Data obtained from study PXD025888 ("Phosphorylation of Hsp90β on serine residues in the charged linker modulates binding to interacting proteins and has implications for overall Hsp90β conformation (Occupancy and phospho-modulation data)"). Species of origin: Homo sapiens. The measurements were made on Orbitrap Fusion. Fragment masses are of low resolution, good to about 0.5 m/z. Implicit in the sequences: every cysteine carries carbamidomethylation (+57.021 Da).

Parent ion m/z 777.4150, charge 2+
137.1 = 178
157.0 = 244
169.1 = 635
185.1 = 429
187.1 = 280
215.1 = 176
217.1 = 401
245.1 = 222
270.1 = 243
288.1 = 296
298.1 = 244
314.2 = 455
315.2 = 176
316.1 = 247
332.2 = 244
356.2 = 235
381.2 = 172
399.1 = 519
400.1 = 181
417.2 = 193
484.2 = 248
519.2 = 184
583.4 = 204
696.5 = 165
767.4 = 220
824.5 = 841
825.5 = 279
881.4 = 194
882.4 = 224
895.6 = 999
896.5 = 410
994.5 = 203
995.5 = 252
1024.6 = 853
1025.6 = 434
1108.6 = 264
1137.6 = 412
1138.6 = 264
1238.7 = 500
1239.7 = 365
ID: EWTLEAGALVLADR[Label:13C(6)15N(4)]
Assignment confidence: high, 99%
Monoisotopic mass: 1552.8125 Da
Explained intensity: 63%
Bonds covered: 10 of 13
Organism: Homo sapiens
Order not shown by the fragments: E1-W2, L11-D13
Labelled peaks:
185.1	y1+
484.2	y4+
583.4	y5+
696.5	y6+
767.4	y7+
824.5	y8+
895.6	y9+
1024.6	y10+
1137.6	y11+
1238.7	y12+
316.1	b2+
417.2	b3+
298.1	b2-H2O+
399.1	b3-H2O+
288.1	a2+
400.1	b3-H2O+ M+1
825.5	y8+ M+1
896.5	y9+ M+1
1025.6	y10+ M+1
1138.6	y11+ M+1
1239.7	y12+ M+1